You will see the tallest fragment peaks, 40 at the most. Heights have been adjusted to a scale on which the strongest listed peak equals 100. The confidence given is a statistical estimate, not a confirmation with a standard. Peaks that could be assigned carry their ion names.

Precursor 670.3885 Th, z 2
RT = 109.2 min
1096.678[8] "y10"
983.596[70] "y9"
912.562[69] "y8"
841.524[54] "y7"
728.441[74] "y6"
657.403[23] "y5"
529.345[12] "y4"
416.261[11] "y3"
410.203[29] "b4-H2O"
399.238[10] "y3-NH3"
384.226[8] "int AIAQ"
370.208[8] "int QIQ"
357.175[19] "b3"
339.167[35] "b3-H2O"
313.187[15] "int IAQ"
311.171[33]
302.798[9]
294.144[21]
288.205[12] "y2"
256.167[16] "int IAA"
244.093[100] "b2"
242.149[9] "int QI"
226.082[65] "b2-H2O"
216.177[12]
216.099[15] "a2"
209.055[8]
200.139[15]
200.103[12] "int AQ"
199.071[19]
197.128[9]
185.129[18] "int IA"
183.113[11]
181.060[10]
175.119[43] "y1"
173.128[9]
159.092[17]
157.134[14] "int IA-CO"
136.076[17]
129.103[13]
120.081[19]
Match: ENIAAIAQIQLR (99%)
Molecular formula: C58H102N18O18 | Share of listed intensity explained: 77% | Backbone bonds with an ion: 10 of 11 | Organism: Proteus mirabilis | Neutral mass: 1338.762 Da | Order not fixed by the main ion series: E1-N2

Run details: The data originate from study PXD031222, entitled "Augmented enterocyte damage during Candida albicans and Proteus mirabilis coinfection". The study covers Candida albicans and Proteus mirabilis HI4320. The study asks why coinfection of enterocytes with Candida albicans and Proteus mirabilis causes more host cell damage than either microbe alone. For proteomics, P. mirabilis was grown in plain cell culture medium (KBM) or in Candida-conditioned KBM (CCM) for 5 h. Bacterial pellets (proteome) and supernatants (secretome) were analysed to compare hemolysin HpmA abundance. Experimental condition: strain: HI4320; medium: KBM cell culture medium; treatment: none (unconditioned medium); time: 5 h. For digestion, trypsin was used. Measured on Q Exactive HF.